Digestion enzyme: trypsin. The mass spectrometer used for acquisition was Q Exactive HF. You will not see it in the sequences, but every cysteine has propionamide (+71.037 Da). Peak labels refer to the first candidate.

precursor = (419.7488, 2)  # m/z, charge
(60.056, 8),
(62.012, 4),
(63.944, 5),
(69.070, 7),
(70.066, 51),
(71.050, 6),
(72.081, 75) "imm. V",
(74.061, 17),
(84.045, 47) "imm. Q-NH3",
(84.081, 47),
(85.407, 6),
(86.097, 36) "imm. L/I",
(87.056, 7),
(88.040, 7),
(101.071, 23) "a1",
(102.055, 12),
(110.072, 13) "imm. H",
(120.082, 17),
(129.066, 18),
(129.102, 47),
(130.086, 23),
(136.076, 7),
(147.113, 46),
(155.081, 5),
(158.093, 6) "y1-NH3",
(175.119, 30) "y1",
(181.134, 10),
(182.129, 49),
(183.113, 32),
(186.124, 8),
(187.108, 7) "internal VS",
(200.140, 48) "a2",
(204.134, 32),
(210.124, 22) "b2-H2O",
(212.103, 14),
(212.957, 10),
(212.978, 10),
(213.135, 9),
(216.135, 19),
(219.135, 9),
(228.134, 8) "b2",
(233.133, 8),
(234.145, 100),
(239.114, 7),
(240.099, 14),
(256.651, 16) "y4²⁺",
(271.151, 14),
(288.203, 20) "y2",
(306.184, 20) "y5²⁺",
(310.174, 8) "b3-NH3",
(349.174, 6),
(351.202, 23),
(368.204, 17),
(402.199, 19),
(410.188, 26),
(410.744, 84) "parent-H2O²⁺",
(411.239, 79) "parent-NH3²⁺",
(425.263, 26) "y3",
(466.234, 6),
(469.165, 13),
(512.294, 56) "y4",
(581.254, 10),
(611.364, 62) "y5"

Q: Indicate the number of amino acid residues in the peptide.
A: A total of 7 residues.

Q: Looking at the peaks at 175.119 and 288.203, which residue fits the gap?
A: Between the peaks lies a gap of 113.084, matching leucine or isoleucine (L/I), for which the residue mass is 113.084.

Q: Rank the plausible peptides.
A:
1) QVVSHLR: 0.95

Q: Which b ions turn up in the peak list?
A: b2.

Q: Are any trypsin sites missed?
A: The peptide contains none.